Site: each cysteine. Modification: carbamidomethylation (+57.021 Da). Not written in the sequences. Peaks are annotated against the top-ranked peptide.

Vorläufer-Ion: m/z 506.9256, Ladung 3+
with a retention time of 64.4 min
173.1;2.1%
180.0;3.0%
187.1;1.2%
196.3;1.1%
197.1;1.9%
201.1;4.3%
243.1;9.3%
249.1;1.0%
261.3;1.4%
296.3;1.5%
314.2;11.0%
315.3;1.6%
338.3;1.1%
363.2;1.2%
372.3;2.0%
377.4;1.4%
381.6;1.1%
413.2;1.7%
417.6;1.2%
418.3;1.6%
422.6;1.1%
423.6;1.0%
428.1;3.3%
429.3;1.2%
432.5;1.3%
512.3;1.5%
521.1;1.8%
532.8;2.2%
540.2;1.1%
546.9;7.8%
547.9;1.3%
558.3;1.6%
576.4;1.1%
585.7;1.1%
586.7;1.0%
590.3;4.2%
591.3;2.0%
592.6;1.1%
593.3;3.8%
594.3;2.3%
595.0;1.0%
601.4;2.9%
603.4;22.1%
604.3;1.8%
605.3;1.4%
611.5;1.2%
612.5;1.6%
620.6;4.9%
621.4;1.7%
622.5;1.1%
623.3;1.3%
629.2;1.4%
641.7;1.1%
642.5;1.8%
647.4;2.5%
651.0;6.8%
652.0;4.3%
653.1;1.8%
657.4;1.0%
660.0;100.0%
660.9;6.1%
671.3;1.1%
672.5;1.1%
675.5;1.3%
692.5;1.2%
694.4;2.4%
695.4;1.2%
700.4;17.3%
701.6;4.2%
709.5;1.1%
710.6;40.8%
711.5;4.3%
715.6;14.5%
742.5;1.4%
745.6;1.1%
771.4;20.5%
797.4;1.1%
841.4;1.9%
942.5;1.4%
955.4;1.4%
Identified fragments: 660.0 y11²⁺, 710.6 y12²⁺, 603.4 y10²⁺, 314.2 b3, 546.9 y9²⁺, 593.3 y5, 694.4 y6, 173.1 a2, 695.4 y6 iso1
Sequence: VTILHCTTDYPAK (0.99)
Elemental formula: C67H107N17O21S
Bonds covered: 6 of 12
Protein: Putative N-acetylneuraminic acid synthetase (neuB, Q6MMF1)
Position in protein: 190-202
Taxon: Bdellovibrio bacteriovorus
Measured neutral mass: 1517.755 Da

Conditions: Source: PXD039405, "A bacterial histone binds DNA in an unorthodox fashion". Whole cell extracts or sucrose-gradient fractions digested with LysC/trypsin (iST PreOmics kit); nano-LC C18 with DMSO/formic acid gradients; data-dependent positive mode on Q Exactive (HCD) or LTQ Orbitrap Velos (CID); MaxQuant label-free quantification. The proteins had been digested by trypsin. Precursor fragmentation: CID. Fragment masses are of low resolution, good to about 0.5 m/z.